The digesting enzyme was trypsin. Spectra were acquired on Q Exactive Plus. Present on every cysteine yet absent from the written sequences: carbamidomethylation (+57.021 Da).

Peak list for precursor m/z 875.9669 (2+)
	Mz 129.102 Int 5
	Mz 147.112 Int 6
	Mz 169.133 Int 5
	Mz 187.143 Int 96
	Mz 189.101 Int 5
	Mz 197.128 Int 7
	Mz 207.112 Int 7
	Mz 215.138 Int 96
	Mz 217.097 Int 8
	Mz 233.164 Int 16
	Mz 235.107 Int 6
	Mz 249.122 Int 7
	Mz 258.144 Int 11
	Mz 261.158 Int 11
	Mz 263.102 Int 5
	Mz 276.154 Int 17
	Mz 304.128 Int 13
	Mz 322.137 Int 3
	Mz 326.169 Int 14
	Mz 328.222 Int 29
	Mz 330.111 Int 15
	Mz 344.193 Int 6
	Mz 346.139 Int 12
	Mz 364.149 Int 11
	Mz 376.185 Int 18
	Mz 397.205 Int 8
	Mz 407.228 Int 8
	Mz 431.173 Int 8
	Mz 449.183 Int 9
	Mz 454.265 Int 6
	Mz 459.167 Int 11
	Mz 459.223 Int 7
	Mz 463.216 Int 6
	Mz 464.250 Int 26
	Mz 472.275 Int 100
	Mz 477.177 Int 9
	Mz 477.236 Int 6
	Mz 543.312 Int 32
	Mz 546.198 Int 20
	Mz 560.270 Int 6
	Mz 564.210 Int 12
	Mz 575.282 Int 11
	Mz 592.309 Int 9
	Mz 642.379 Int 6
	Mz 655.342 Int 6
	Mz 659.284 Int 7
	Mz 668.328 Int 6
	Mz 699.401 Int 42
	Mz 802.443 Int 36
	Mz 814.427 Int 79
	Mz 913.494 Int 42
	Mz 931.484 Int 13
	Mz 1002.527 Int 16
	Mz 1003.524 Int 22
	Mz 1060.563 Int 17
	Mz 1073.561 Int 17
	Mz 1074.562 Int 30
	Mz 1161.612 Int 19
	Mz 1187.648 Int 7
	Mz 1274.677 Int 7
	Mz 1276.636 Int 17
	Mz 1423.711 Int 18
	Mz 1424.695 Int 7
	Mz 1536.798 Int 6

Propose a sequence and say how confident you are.
TILFDTFVN(+0.98)GVAPVEK (almost certain, 99%)

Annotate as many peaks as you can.
147.112 [y1], 276.154 [y2], 472.275 [y4], 543.312 [y5], 642.379 [y6], 699.401 [y7], 814.427 [y8], 913.494 [y9], 1060.563 [y10], 1161.612 [y11], 1276.636 [y12], 1423.711 [y13], 1536.798 [y14], 215.138 [b2], 328.222 [b3], 129.102 [y1-H2O], 258.144 [y2-H2O], 454.265 [y4-H2O], 197.128 [b2-H2O], 187.143 [a2], 233.164 [int(LF-CO)], 235.107 [int(FD-CO)], 249.122 [int(TF)], 261.158 [int(LF)], 263.102 [int(FD)], 326.169 [int(PVE)], 346.139 [int(FDT-H2O)], 364.149 [int(FDT)], 376.185 [int(LFD)], 397.205 [int(APVE)], 463.216 [int(DTFV)], 477.236 [int(LFDT)]